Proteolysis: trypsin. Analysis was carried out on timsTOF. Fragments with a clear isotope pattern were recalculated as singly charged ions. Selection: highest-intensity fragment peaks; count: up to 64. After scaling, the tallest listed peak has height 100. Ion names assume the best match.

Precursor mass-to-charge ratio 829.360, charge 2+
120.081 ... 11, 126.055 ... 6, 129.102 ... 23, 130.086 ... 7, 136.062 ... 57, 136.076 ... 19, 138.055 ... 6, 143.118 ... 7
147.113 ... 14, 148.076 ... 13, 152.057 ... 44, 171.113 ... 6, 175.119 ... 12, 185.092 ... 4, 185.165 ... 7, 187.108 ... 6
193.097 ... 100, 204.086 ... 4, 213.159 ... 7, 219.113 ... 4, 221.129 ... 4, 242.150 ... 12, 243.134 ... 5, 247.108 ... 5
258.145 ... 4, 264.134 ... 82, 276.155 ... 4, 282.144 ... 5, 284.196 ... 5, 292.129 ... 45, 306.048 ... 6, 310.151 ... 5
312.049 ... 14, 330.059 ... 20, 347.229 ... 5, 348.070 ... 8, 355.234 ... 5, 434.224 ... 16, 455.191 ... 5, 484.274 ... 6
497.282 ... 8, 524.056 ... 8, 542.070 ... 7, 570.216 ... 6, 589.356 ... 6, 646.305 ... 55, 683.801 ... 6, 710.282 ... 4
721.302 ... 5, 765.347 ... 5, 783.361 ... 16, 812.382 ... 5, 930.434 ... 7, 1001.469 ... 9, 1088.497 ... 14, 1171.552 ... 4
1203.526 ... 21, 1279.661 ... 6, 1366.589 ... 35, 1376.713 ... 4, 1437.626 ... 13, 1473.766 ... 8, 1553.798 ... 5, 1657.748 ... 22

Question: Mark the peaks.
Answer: 120.08 [imm. F]; 129.10 [y1-H2O]; 130.09 [y1-NH3]; 136.08 [imm. Y]; 147.11 [y1]; 193.10 [a1]; 219.11 [internal-AF]; 258.15 [y2-H2O]; 264.13 [a2]; 276.16 [y2]; 292.13 [b2]; 434.22 [y4]; 455.19 [b3]; 570.22 [b4]; 646.31 [y6]; 683.80 [y12++]; 710.28 [b6-H2O]; 765.35 [y7-H2O]; 783.36 [y7]; 930.43 [y8]; 1001.47 [y9]; 1088.50 [y10]; 1203.53 [y11]; 1366.59 [y12]; 1437.63 [y13]

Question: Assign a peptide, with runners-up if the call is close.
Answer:
- (+57.02)-YAYDSAFHPDTGEK (prob. 85%)